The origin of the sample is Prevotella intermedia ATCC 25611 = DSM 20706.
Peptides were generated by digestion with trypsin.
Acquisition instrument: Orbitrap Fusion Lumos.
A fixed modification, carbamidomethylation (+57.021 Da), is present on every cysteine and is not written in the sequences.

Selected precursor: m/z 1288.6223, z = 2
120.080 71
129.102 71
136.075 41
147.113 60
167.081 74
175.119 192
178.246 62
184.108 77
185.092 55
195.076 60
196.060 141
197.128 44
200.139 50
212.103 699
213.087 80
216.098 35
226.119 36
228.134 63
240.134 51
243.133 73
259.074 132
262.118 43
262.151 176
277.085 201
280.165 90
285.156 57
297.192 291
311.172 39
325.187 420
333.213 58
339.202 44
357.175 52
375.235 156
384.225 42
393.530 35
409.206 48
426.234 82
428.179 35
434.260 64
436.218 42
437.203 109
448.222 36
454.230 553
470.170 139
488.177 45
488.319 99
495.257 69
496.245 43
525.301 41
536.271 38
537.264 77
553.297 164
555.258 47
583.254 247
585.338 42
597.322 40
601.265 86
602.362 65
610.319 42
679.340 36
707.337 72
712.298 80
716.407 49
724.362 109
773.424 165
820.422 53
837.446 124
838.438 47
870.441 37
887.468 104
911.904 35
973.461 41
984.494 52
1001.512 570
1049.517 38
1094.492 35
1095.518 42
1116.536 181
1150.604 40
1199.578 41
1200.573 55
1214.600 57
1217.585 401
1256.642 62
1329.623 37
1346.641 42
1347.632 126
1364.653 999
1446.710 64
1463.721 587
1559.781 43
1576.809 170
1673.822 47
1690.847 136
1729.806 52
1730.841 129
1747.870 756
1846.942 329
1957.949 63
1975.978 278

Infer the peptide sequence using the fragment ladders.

The precursor ion at m/z 1288.6223 carries charge 2+, so its neutral mass is 2575.230 Da.

y ladder, read from the C-terminal end, beginning with water plus a proton (19.018):
y1 175.119: +156.101 = R
y2 262.151: +87.032 = S
y3 375.235: +113.084 = L/I
y4 488.319: +113.084 = L/I
y5 602.362: +114.043 = N
y6 716.407: +114.045 = N
y7 773.424: +57.017 = G
y8 887.468: +114.044 = N
y9 1001.512: +114.044 = N
y10 1116.536: +115.024 = D
y11 1217.585: +101.049 = T
y12 1364.653: +147.068 = F
y13 1463.721: +99.068 = V
y14 1576.809: +113.088 = L/I
y15 1690.847: +114.038 = N
y16 1747.870: +57.023 = G
y17 1846.942: +99.072 = V
y18 1975.978: +129.036 = E
Remaining mass between the last y ion and MH+: 600.26 = a gap of unknown composition

b ions read from the N-terminal end; the starting point is a proton (1.007):
b2 277.085: +276.078 = perhaps E + M(+15.99) (order unknown)
b4 488.177: +211.092 = perhaps N + P (order unknown)
b5 601.265: +113.088 = L/I

The steps fix [276.078 Da][211.092 Da]LEVGNLVFTDNNGNNLLSR, where a mass stands for residues that they leave open. Leu and Ile weigh the same, so both are written L.

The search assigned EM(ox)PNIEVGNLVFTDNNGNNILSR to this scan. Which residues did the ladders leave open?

- EM(ox): calculated 276.078, observed 276.078
- PN: calculated 211.096, observed 211.092
Total: 2575.234 Da calculated, 2575.230 Da from the precursor.

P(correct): 99%
Fragment assignments:
* 120.08 = Imm-F
* 175.12 = y1
* 184.11 = internal PN-CO
* 200.14 = internal NI-CO
* 212.10 = internal PN
* 213.09 = b2-CH4SO
* 228.13 = internal NI
* 243.13 = internal IE
* 259.07 = b2-H2O
* 262.15 = y2
* 277.09 = b2
* 285.16 = internal GNL
* 325.19 = internal PNI
* 357.18 = internal NIE
* 375.24 = y3
* 384.23 = internal VGNL
* 454.23 = internal PNIE
* 470.17 = b4-H2O
* 488.18 = b4
* 488.32 = y4
* 537.26 = b5-CH4SO
* 553.30 = internal PNIEV
* 583.25 = b5-H2O
* 585.34 = y5-NH3
* 601.27 = b5
* 602.36 = y5
* 610.32 = internal PNIEVG
* 712.30 = b6-H2O
* 716.41 = y6
* 773.42 = y7
* 870.44 = y8-NH3
* 887.47 = y8
* 984.49 = y9-NH3
* 1001.51 = y9
* 1095.52 = b10-H2O
* 1116.54 = y10
* 1199.58 = y11-H2O
* 1200.57 = y11-H2O isotope
* 1217.59 = y11
* 1346.64 = y12-H2O
* 1347.63 = y12-NH3
* 1364.65 = y12
* 1463.72 = y13
* 1559.78 = y14-NH3
* 1576.81 = y14
* 1673.82 = y15-NH3
* 1690.85 = y15
* 1730.84 = y16-NH3
* 1747.87 = y16
* 1846.94 = y17
* 1975.98 = y18